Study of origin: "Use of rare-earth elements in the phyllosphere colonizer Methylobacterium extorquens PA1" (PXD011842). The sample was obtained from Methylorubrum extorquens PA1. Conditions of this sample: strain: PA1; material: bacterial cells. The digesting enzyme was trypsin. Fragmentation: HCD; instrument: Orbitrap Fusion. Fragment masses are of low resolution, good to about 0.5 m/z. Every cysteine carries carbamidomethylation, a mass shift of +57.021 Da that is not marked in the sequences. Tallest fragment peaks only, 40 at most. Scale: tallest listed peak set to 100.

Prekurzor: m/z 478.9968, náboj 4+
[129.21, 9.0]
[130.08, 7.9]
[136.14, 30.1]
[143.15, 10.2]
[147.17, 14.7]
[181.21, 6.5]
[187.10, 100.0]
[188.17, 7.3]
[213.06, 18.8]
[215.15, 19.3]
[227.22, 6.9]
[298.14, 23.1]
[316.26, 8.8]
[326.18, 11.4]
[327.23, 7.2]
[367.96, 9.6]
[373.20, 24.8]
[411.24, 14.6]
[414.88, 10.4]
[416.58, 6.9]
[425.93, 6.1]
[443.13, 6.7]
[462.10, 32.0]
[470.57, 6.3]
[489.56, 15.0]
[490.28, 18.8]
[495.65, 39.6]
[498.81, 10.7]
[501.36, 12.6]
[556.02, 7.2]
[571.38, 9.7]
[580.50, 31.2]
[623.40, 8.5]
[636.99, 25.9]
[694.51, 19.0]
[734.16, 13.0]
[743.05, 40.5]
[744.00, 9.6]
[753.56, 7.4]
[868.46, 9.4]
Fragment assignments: 147.17 = y1 +K; 373.20 = y3 +PE; 501.36 = y4 +K; 753.56 = y6 +HD; 868.46 = y7 +D; 498.81 = y8++ +Q; 580.50 = y9++ +Y; 636.99 = y10++ +L; 694.51 = y11++ +D; 743.05 = y12++ +P; 495.65 = y12+++; 215.15 = b2 +TL; 316.26 = b3 +T; 129.21 = y1-H2O; 298.14 = b3-H2O; 411.24 = b4-H2O; 623.40 = b6-H2O; 187.10 = a2; 136.14 = imm(Y)
Possible identities:
#1 TLTLPDLYQDHDKPEK [99%]
Intensity explained: 66%
Neutral mass: 1911.958 Da
Order not shown by the fragments: T1-L2, H11-D12, P14-E15